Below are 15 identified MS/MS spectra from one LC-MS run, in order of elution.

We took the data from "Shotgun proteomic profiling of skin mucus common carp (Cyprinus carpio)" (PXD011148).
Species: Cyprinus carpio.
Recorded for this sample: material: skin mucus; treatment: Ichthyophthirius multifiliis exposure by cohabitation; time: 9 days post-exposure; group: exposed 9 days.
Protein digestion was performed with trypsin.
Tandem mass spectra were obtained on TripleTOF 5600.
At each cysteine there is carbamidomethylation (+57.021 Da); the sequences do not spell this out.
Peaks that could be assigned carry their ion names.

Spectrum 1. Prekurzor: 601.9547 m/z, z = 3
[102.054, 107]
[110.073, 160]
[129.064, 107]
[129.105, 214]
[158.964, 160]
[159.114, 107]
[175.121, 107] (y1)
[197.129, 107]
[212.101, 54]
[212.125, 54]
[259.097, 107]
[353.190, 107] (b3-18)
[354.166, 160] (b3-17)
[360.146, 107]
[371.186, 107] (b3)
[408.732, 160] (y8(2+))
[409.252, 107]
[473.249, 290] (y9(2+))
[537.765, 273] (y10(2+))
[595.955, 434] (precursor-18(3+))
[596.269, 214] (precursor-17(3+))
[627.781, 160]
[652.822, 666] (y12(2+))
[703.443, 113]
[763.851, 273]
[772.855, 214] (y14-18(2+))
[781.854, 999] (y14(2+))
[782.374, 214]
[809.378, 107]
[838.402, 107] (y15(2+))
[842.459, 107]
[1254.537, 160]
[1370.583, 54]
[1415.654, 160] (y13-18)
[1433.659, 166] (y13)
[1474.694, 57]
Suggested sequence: QLEETEEEAARANASR (0.99)
Precursor error: +1.5 ppm

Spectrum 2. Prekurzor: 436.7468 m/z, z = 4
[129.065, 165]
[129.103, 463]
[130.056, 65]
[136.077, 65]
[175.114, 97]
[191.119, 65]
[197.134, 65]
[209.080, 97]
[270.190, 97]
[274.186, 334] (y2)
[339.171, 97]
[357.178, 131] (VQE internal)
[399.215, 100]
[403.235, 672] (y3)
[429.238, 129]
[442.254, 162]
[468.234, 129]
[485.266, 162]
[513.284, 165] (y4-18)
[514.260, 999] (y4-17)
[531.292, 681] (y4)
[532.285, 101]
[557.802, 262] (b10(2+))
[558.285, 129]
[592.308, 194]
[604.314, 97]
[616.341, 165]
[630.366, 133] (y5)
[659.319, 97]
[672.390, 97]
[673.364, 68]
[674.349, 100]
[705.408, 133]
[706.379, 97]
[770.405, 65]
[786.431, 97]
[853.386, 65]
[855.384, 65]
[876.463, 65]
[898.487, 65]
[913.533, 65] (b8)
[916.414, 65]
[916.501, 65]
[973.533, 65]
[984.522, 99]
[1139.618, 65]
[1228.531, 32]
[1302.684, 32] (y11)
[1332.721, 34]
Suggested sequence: AKEILTKESNVQEVR (0.90)
Precursor error: +3.1 ppm

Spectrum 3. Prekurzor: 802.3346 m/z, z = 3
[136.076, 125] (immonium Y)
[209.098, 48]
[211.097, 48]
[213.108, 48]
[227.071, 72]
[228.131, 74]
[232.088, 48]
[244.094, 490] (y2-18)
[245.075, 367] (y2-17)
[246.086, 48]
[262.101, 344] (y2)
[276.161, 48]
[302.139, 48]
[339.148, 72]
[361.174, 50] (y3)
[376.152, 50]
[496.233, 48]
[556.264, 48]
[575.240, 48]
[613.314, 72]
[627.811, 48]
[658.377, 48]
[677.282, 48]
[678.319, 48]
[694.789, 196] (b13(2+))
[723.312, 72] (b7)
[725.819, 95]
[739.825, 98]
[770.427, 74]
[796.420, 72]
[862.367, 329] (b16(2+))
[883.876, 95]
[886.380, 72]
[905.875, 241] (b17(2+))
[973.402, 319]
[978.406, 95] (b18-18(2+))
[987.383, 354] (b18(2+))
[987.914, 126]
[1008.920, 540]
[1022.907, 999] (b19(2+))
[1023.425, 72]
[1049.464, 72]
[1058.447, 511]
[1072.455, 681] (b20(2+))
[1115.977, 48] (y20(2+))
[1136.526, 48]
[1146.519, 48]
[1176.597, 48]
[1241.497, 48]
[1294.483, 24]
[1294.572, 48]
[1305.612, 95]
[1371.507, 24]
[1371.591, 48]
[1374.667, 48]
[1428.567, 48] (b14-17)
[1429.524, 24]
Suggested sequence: SSGYGDRGSSYRDGYDSYAVQD (0.90)
Precursor error: -0.8 ppm

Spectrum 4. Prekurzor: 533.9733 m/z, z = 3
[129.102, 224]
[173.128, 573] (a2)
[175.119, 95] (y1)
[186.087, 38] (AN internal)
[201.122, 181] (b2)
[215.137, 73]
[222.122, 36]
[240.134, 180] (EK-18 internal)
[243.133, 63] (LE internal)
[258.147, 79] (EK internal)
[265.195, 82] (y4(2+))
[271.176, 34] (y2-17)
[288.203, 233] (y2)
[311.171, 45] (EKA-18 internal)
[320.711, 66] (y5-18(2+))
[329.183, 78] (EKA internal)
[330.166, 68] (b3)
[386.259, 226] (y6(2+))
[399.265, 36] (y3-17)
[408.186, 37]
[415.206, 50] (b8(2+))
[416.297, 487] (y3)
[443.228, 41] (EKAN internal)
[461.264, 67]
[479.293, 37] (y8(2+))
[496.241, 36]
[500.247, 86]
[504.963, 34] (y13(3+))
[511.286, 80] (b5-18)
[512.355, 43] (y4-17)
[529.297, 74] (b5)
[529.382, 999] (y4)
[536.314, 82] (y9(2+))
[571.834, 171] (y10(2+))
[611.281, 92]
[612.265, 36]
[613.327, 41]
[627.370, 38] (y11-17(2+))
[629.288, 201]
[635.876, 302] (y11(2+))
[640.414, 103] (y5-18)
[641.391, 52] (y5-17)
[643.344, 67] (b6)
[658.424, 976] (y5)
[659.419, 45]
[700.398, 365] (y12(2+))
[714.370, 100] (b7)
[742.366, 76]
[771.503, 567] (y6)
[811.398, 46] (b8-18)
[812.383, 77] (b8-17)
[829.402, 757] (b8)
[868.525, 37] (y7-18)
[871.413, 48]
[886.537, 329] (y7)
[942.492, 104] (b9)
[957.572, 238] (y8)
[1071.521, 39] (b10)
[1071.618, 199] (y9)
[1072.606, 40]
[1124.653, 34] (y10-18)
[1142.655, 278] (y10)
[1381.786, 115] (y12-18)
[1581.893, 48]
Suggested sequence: SLEKANADLELKIR (0.99)
Precursor error: -0.7 ppm

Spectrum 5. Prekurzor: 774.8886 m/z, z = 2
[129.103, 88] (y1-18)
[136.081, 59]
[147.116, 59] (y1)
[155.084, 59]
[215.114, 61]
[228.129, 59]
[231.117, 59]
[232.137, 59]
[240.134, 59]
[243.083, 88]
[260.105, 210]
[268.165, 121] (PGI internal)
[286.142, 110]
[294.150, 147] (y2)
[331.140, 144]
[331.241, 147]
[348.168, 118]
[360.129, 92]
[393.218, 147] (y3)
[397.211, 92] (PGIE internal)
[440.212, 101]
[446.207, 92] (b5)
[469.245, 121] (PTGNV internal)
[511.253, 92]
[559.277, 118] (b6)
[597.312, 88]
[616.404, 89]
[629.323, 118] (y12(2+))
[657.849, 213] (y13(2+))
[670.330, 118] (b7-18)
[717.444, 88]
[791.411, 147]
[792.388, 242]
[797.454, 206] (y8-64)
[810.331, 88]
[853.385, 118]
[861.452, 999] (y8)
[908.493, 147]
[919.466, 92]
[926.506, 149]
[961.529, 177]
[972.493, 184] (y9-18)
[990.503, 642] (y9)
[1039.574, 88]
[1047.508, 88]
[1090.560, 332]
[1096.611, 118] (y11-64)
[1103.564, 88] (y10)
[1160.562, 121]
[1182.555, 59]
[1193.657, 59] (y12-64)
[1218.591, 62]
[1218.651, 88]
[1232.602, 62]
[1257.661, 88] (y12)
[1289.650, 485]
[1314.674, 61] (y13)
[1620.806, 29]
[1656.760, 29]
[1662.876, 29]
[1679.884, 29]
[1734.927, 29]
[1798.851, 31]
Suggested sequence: AYGPGIEPTGNVVM[Oxidation]K (0.99)
Precursor error: -1.8 ppm

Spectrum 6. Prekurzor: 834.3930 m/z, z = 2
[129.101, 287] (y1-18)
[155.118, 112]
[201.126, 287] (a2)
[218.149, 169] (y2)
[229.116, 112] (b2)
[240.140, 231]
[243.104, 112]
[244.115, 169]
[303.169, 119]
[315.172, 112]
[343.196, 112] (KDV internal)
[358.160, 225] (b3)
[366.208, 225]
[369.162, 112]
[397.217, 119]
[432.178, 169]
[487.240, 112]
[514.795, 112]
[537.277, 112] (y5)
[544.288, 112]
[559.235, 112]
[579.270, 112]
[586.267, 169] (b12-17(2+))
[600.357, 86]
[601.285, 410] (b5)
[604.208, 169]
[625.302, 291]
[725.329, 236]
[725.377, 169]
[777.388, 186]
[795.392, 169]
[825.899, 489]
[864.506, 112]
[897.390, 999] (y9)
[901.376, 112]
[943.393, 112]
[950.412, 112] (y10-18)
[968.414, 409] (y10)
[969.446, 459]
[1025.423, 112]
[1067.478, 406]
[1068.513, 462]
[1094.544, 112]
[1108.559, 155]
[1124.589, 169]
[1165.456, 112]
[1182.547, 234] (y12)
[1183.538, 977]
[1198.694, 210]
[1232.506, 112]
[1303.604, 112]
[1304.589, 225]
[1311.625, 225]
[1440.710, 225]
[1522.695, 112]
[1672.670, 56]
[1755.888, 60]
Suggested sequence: DLEKDVAGDTSGDFAK (0.99)
Precursor error: +1.7 ppm; Species: Cyprinus carpio

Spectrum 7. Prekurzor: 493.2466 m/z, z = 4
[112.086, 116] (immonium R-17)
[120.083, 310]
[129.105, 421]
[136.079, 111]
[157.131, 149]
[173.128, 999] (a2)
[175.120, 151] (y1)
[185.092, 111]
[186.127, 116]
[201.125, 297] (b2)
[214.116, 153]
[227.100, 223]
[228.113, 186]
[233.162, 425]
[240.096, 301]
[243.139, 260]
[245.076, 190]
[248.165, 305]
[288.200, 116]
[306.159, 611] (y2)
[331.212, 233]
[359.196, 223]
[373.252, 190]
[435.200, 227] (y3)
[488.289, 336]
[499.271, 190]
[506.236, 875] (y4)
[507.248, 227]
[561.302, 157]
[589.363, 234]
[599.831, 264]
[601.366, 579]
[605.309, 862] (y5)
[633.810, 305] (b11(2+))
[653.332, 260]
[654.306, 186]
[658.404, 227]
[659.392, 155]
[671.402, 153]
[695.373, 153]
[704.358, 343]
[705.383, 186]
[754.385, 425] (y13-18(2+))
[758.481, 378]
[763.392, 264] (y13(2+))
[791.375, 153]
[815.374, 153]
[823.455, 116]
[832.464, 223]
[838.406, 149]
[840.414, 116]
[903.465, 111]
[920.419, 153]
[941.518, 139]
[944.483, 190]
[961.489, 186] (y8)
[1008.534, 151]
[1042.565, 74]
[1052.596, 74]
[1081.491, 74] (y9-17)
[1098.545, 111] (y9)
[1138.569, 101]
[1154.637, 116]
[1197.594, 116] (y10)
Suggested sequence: SLEDEAKVHEQVVAEMR (0.99)
Precursor error: -0.1 ppm

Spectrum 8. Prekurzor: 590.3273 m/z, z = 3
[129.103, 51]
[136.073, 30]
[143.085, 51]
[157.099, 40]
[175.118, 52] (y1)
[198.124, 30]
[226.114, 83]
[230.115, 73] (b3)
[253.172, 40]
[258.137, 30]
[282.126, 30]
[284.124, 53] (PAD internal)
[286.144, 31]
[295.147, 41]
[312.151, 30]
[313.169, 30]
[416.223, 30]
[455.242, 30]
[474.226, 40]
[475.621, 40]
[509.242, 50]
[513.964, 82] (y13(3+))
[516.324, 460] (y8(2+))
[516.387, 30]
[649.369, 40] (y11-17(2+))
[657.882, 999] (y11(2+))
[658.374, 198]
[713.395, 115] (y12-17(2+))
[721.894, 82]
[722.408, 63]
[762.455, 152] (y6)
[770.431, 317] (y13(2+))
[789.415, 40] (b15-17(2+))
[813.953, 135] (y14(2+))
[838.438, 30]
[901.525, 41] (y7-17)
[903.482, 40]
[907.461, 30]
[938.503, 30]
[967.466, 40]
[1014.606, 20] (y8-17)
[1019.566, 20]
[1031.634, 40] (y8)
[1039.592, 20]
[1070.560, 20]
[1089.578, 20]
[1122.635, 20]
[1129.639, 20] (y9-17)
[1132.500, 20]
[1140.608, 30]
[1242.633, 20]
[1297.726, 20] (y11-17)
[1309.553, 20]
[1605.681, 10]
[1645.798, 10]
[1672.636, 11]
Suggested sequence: AASPQPADIRPIYITR (0.90)
Precursor error: -1.7 ppm; Species: Cyprinus carpio

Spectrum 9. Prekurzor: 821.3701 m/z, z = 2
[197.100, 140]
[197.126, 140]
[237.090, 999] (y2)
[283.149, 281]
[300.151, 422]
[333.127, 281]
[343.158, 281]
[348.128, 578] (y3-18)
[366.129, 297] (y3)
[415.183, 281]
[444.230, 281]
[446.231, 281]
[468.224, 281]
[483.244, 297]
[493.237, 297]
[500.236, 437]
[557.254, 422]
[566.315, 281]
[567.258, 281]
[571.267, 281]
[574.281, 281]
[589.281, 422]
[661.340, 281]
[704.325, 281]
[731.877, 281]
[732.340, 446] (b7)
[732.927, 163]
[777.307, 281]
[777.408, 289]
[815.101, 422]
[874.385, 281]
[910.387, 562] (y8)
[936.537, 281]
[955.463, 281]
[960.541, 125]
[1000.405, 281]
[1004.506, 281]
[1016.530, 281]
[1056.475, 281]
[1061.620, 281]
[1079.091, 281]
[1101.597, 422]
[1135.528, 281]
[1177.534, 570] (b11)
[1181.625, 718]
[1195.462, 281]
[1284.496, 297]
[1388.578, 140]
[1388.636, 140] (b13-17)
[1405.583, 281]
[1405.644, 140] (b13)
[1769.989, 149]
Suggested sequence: TGQQGM[Oxidation]LPANYVEAM[Oxidation] (0.90)
Precursor error: +5.0 ppm

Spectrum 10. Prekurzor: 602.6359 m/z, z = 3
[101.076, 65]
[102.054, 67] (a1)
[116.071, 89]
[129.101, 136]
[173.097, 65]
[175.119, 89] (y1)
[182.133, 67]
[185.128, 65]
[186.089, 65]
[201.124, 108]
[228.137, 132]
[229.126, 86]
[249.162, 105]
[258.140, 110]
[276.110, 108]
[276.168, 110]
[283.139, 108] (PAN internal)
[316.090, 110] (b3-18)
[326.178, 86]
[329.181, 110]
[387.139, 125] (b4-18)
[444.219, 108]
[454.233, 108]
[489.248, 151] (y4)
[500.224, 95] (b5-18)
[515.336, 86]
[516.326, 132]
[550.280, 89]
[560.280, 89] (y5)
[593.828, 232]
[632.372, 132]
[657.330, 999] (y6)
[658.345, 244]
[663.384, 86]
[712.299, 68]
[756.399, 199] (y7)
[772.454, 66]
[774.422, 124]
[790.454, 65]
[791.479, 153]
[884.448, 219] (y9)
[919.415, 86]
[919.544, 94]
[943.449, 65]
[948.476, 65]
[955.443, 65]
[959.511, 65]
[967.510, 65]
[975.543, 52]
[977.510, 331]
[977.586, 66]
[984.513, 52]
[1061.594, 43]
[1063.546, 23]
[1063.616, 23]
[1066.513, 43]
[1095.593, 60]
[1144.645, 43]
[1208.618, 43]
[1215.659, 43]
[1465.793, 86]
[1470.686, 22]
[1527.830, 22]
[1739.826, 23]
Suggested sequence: EGM[Oxidation]ALYLQGAVPANAER (0.90)
Precursor error: +4.5 ppm

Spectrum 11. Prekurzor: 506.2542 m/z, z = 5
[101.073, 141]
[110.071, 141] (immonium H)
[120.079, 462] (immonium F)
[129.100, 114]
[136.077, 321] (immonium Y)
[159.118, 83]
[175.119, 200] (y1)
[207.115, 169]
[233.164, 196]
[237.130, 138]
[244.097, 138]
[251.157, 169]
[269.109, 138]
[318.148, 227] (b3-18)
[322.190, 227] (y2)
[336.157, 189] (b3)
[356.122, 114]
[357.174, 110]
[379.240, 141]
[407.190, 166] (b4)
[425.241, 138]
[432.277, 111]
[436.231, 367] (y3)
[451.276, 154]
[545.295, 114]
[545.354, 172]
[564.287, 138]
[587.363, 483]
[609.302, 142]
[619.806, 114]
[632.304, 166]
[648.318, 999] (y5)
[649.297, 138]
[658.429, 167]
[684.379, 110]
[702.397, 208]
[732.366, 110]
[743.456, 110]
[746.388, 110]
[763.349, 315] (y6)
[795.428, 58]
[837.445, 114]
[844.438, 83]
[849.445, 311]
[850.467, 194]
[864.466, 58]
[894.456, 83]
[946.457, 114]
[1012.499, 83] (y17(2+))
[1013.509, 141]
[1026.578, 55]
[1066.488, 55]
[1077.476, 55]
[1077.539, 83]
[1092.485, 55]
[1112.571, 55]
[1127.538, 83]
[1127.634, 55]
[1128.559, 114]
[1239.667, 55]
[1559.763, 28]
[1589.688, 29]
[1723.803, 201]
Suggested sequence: ATYAPLSVMHSEKLHVDPDNFR (0.90)
Precursor error: +0.8 ppm

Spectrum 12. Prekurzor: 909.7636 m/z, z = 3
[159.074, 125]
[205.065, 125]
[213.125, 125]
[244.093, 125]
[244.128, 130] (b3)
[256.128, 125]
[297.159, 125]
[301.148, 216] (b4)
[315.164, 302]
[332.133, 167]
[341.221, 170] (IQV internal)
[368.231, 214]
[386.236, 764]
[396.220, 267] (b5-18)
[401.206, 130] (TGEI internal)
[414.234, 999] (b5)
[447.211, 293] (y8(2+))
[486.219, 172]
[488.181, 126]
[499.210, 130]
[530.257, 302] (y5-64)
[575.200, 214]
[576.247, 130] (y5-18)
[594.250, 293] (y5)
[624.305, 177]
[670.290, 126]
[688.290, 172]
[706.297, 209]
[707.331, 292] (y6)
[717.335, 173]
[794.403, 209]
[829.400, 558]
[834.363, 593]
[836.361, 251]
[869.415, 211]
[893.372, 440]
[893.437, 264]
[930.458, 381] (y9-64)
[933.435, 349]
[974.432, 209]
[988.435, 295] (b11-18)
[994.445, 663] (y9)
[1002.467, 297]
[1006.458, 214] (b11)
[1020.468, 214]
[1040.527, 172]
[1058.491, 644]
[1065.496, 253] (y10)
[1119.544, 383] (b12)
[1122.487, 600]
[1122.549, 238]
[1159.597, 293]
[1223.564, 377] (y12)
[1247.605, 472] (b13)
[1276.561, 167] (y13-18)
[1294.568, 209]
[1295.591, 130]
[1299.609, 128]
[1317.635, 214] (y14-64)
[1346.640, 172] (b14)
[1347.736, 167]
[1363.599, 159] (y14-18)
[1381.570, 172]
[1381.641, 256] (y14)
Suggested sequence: SGVGLPSM[Oxidation]SSSIQVSATGATGEIM[Oxidation]GNEK (0.90)
Precursor error: -1.8 ppm

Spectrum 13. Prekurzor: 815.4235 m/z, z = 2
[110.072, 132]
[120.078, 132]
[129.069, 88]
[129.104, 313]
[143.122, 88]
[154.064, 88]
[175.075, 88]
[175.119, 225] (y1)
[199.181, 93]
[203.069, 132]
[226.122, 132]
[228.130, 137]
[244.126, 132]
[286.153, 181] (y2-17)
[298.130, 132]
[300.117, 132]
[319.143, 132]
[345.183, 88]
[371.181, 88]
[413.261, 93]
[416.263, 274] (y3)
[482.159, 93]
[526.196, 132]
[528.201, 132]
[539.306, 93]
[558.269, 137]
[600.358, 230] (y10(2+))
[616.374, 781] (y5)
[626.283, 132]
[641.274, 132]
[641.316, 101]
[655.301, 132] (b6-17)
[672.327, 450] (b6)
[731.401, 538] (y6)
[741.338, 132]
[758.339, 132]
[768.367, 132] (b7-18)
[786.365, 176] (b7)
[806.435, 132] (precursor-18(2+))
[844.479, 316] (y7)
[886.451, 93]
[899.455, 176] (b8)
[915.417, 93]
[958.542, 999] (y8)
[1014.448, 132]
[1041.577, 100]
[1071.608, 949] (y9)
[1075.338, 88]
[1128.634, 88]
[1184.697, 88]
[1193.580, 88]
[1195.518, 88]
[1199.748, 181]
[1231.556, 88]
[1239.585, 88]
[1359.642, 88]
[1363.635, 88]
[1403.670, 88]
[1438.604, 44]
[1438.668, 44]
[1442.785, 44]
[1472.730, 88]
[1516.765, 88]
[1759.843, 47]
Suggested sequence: [Acetyl]-ADSDKLNIDSIIQR (0.99)
Precursor error: -2.8 ppm; Species: Cyprinus carpio

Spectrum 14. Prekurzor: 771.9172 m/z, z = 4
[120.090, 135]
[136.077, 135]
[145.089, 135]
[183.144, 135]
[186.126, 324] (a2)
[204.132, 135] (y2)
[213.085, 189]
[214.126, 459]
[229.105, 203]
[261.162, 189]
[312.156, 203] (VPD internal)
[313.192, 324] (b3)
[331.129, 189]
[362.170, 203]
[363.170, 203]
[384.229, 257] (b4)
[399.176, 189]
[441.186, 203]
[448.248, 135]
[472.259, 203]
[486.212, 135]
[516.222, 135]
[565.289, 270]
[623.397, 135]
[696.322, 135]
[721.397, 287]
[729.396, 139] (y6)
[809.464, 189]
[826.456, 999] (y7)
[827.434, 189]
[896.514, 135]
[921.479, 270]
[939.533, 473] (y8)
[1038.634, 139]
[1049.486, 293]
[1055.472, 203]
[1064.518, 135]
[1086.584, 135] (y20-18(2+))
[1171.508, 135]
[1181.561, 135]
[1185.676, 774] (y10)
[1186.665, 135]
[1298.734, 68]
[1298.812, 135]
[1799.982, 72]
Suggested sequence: NVVAVPDVTEATSGADFLIFVIPHQFIGK (0.90)
Precursor error: +2.1 ppm

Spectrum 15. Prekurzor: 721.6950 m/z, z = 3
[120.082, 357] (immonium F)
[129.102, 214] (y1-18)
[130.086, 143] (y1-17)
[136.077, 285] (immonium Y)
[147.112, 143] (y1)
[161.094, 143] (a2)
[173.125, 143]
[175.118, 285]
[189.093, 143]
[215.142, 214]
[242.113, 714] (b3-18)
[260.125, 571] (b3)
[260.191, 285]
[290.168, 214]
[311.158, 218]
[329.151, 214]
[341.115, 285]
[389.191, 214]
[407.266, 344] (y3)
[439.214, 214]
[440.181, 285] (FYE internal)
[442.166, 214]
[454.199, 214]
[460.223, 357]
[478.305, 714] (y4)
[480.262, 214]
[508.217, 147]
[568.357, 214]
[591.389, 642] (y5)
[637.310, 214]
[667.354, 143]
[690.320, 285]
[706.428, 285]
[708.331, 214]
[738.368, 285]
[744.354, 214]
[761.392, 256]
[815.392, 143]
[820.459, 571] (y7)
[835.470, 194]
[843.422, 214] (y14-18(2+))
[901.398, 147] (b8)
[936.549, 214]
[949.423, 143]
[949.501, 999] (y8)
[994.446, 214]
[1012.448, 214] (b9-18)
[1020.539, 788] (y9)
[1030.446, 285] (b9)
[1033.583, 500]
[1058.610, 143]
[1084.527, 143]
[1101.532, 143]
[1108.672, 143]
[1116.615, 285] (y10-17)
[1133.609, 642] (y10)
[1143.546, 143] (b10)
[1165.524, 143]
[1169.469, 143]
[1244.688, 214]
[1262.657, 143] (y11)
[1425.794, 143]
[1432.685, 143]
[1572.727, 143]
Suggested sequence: STAISMFYELAENDLAFIK (0.99)
Precursor error: +1.2 ppm